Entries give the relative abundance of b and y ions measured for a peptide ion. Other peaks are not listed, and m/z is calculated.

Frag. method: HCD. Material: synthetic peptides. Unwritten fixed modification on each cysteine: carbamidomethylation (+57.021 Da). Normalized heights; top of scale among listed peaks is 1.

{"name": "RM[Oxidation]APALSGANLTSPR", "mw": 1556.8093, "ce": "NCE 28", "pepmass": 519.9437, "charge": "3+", "mz_array": [175.119, 236.620, 272.139, 272.172, 328.681, 344.193, 359.204, 372.197, 375.181, 400.708, 436.226, 451.738, 460.251, 493.248, 543.271, 549.790, 573.336, 600.314, 656.355, 687.378, 743.387, 758.416, 800.408, 815.437, 871.445, 902.469, 985.488], "intensity_array": [0.040, 0.030, 0.030, 0.080, 0.110, 0.030, 0.310, 0.130, 0.090, 0.060, 0.120, 0.040, 1.000, 0.080, 0.820, 0.250, 0.310, 0.040, 0.540, 0.480, 0.200, 0.080, 0.270, 0.210, 0.150, 0.240, 0.150], "annotation": ["y1", "b4 2+", "b5 2+", "y2", "b6 2+", "y6 2+", "y3", "b7 2+", "b3", "b8 2+", "b9 2+", "y9 2+", "y4", "b10 2+", "b5", "b11 2+", "y5", "b12 2+", "b6", "y6", "b7", "y7", "b8", "y8", "b9", "y9", "b10"]}

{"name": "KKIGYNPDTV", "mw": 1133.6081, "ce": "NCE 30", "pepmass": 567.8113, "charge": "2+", "mz_array": [118.086, 219.134, 257.197, 334.161, 370.281, 401.235, 427.303, 431.214, 458.748, 509.272, 545.257, 590.366, 704.409, 878.425, 916.489, 1006.520, 1017.536], "intensity_array": [0.220, 1.000, 0.180, 0.050, 0.280, 0.080, 0.070, 0.680, 0.930, 0.780, 0.110, 0.370, 0.870, 0.140, 0.820, 0.090, 0.180], "annotation": ["y1", "y2", "b2", "y3", "b3", "b7 2+", "b4", "y4", "b8 2+", "b9 2+", "y5", "b5", "b6", "y8", "b8", "y9", "b9"]}

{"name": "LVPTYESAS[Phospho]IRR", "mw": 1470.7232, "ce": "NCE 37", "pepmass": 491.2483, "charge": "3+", "mz_array": [175.119, 213.160, 222.656, 331.220, 444.304, 790.398], "intensity_array": [1.000, 0.440, 0.200, 0.070, 0.120, 0.100], "annotation": ["y1", "b2", "y3 2+", "y2", "y3", "b7"]}

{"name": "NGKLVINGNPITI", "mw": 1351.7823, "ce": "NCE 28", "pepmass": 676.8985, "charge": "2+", "mz_array": [132.102, 172.072, 233.150, 300.167, 370.227, 398.737, 413.251, 443.286, 455.759, 504.285, 512.319, 557.329, 560.827, 611.351, 614.351, 625.403, 728.394, 739.446, 796.468, 841.478, 910.510, 1007.563, 1120.647, 1221.695], "intensity_array": [0.080, 0.040, 0.680, 0.050, 0.020, 0.030, 0.160, 0.360, 0.450, 0.310, 0.310, 0.020, 0.040, 0.220, 0.020, 0.250, 0.040, 0.090, 0.100, 0.060, 1.000, 0.030, 0.260, 0.020], "annotation": ["y1", "b2", "y2", "b3", "b7 2+", "b8 2+", "b4", "y4", "b9 2+", "b10 2+", "b5", "y5", "b11 2+", "b12 2+", "y6", "b6", "y7", "b7", "b8", "y8", "b9", "b10", "b11", "b12"]}

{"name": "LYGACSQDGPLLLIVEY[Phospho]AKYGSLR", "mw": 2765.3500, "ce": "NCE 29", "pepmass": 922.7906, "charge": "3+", "mz_array": [175.119, 277.155, 334.176, 405.213, 432.257, 519.244, 565.244, 583.766, 595.320, 633.300, 652.276, 689.842, 723.415, 746.384, 794.452, 802.926, 895.361, 907.994, 936.505, 952.383, 994.019, 1037.482, 1058.048, 1101.564, 1162.520, 1166.524, 1181.579, 1196.568, 1217.098, 1245.609, 1265.593, 1275.604, 1378.677, 1388.688, 1491.761, 1604.845], "intensity_array": [0.100, 0.420, 0.840, 0.200, 0.260, 0.080, 0.120, 0.110, 0.300, 0.380, 0.070, 0.290, 0.180, 0.240, 0.210, 0.150, 0.190, 0.450, 0.920, 0.070, 0.810, 0.280, 0.160, 1.000, 0.230, 0.450, 0.650, 0.080, 0.180, 0.740, 0.630, 0.090, 0.380, 0.100, 0.310, 0.090], "annotation": ["y1", "b2", "b3", "b4", "y4", "y8 2+", "b5", "y9 2+", "y5", "y10 2+", "b6", "y11 2+", "y6", "y12 2+", "y7", "y13 2+", "b8", "y15 2+", "y16 2+", "b9", "y17 2+", "y8", "y18 2+", "y19 2+", "b11", "y9", "y20 2+", "b21 2+", "y21 2+", "y22 2+", "y10", "b12", "y11", "b13", "y12", "y13"]}

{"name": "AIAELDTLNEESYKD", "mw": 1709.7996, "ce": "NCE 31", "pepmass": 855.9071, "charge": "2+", "mz_array": [185.128, 256.166, 262.140, 385.208, 425.203, 498.292, 512.235, 641.278, 770.320, 884.363, 997.447, 1070.536, 1098.495, 1213.522, 1326.606, 1455.649, 1526.686], "intensity_array": [1.000, 0.580, 0.290, 0.550, 0.080, 0.070, 0.300, 0.210, 0.150, 0.430, 0.200, 0.050, 0.390, 0.710, 0.380, 0.180, 0.270], "annotation": ["b2", "b3", "y2", "b4", "y3", "b5", "y4", "y5", "y6", "y7", "y8", "b10", "y9", "y10", "y11", "y12", "y13"]}